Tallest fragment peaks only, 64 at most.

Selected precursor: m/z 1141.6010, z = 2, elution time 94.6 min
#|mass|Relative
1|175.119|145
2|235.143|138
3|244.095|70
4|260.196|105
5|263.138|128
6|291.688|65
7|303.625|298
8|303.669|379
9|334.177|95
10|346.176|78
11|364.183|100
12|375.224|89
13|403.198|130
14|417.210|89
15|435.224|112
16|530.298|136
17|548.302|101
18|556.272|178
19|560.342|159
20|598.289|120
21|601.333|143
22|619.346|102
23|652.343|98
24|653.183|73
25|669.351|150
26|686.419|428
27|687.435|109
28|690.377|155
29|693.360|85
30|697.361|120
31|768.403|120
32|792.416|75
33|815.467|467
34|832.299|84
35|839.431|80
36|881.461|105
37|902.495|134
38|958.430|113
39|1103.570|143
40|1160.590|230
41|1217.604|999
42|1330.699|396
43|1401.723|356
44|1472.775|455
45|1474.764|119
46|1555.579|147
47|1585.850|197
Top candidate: YVASYLLAALGGNSSPSAK(+57.02)DIK
Est. probability: 90%
Also possible: -
Modifications: carbamidomethylation on K19
Chemical formula: C102H164N26O33
Calculated monoisotopic mass: 2281.1954 Da
Share of listed intensity explained: 57%
Bond coverage: 14 of 21
Protein match: Large ribosomal subunit protein P2 (RPLP2, P05387)
Protein positions: 3-24
Species: Homo sapiens
Peak annotations:
260.196: y2
375.224: y3
560.342: y4
815.467: y7
902.495: y8
1103.570: y10
1160.590: y11
1217.604: y12
1330.699: y13
1401.723: y14
1472.775: y15
1585.850: y16
263.138: b2
334.177: b3
697.361: b6
881.461: b8
403.198: b4-H2O
792.416: b7-H2O
235.143: a2
435.224: internal ASYL
556.272: internal PSAK(+57.02)D

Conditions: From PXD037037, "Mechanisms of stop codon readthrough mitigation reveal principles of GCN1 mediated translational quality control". The study covers Caenorhabditis elegans and Homo sapiens. Peptides were generated by digestion with trypsin. The spectra come from Q Exactive HF, and fragmentation was by HCD.